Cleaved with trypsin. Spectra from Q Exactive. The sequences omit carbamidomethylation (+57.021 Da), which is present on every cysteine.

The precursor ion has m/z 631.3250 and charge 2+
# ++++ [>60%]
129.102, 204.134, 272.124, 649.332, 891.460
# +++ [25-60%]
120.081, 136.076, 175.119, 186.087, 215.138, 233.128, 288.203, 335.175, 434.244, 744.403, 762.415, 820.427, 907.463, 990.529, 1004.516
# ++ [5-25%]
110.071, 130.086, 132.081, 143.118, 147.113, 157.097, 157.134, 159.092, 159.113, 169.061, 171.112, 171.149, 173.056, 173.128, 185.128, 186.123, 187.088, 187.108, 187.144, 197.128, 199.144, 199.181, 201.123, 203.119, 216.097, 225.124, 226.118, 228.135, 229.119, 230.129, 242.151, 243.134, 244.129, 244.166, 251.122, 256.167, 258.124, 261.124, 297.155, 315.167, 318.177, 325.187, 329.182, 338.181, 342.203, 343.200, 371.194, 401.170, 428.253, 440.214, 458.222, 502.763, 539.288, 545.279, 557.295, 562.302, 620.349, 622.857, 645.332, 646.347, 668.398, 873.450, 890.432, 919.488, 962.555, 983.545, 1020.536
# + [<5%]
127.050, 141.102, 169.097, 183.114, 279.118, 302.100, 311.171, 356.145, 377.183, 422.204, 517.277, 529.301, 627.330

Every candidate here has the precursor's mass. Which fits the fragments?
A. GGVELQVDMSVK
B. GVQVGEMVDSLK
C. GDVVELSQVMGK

C, i.e. GDVVELSQVMGK.

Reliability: secure
Ion assignments: [(129.10, "y_1-18"), (130.09, "y_1-17"), (147.11, "y_1"), (173.06, "b_2"), (186.12, "y_2-18"), (187.11, "y_2-17"), (204.13, "y_2"), (244.13, "a_3"), (272.12, "b_3"), (297.16, "internal SQV-18"), (311.17, "internal LSQ-18"), (315.17, "internal SQV"), (329.18, "internal LSQ"), (335.18, "y_3"), (342.20, "internal VEL"), (343.20, "a_4"), (371.19, "b_4"), (428.25, "internal LSQV"), (434.24, "y_4"), (458.22, "internal ELSQ"), (545.28, "y_5-17"), (562.30, "y_5"), (649.33, "y_6"), (744.40, "y_7-18"), (762.42, "y_7"), (873.45, "y_8-18"), (891.46, "y_8"), (990.53, "y_9")]